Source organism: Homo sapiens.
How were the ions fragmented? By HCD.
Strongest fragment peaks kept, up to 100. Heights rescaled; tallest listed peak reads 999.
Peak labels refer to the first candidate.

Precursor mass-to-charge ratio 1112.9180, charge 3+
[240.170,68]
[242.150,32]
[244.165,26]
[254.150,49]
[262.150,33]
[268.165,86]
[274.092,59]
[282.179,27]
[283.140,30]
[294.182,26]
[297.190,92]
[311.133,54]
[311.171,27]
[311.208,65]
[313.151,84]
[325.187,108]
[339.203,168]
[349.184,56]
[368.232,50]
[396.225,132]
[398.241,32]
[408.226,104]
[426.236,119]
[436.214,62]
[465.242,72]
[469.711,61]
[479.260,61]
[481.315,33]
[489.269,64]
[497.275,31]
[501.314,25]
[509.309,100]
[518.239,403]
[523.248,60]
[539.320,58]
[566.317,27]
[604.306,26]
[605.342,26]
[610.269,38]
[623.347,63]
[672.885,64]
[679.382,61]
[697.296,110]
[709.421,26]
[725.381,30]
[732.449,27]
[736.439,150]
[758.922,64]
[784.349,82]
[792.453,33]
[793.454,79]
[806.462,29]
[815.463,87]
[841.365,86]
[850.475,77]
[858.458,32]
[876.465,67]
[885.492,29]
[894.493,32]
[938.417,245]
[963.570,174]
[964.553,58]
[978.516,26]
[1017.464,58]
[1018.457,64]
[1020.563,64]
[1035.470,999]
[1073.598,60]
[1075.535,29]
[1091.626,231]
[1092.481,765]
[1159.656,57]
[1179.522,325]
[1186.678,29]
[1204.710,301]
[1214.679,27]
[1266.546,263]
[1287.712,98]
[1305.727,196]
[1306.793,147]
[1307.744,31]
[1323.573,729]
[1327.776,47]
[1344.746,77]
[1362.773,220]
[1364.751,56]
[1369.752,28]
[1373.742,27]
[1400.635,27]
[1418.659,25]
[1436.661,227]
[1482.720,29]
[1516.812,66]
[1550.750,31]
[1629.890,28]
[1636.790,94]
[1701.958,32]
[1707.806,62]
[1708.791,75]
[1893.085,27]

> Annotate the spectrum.
y2 262.150 | y3 349.184 | y4 436.214 | y5 523.248 | y6 610.269 | y8 784.349 | y9 841.365 | y10 938.417 | y10 2+ 469.711 | y11 1035.470 | y11 2+ 518.239 | y12 1092.481 | y13 1179.522 | y14 1266.546 | y15 1323.573 | y16 1436.661 | y18 1636.790 | y19 1707.806 | b3 268.165 | b4 339.203 | b5 396.225 | b6 509.309 | b8 623.347 | b9 736.439 | b10 793.454 | b11 850.475 | b12 963.570 | b14 1091.626 | b15 1204.710 | b16 1305.727 | b17 1362.773 | y11-H2O 1017.464 | y11-NH3 1018.457 | y16-H2O 1418.659 | b8-H2O 605.342 | b14-H2O 1073.598 | b15-H2O 1186.678 | b17-H2O 1344.746 | a3 240.170 | a4 311.208 | a5 368.232 | a6 481.315 | AGL internal 242.150 | GPAG internal 283.140 | TGPG internal 313.151 | GPGL internal 325.187 | PGLAS internal 426.236 | PGLASL internal 539.320

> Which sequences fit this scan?
IGPAGLGGLGGLGALTGPGLASLLGSSGPPGSSSSSSSR 0.99

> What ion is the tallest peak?
The annotation at m/z 1035.470 is y11, which stands for the last 11 residues (PPGSSSSSSSR), charge 1+.

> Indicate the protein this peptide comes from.
Proteasomal ubiquitin receptor ADRM1 (ADRM1, Q16186), residues 172 to 210.

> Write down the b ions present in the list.
b3, b4, b5, b6, b8, b9, b10, b11, b12, b14, b15, b16 and b17.